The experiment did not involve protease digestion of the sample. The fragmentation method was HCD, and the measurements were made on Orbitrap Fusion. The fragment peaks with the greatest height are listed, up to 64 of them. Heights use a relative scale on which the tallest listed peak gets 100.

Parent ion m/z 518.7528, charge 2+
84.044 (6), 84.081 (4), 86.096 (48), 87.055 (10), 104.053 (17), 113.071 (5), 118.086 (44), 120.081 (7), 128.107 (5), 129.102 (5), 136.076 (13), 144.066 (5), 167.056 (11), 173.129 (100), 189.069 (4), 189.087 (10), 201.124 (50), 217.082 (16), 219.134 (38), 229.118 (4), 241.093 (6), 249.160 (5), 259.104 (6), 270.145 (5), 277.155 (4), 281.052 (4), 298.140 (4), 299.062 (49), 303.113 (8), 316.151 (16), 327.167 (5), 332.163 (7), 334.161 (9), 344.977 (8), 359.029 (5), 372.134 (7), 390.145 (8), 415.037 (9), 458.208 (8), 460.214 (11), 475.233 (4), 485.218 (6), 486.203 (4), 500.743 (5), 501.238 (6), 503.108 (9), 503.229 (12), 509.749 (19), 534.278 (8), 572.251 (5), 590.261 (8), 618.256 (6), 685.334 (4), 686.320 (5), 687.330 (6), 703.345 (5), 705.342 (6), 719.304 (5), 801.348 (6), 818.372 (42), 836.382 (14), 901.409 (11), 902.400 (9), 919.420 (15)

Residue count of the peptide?
10 residues.

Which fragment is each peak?
ion	m/z
y1	118.086
y2	219.134
y3	334.161
y5	534.278
y7	705.342
y8	836.382
b2	201.124
b3	332.163
b5	503.229
b6	590.261
b7	703.345
b8	818.372
b9	919.420
y3-H2O	316.151
y7-H2O	687.330
b5-H2O	485.218
b5-NH3	486.203
b6-H2O	572.251
b7-H2O	685.334
b7-NH3	686.320
b8-NH3	801.348
b9-H2O	901.409
b9-NH3	902.400
a2	173.129
a5	475.233
prec-H2O^2+	509.749
int MG	189.069
int DT-CO	189.087
int DT	217.082
int ID	229.118
int GNS-H2O	241.093
int GNS	259.104
int MGN	303.113
int MGNS	390.145
imm L/I	86.096
imm N	87.055
imm M	104.053

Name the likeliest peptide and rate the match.
- SIMGNSIDTV (prob. 0.99)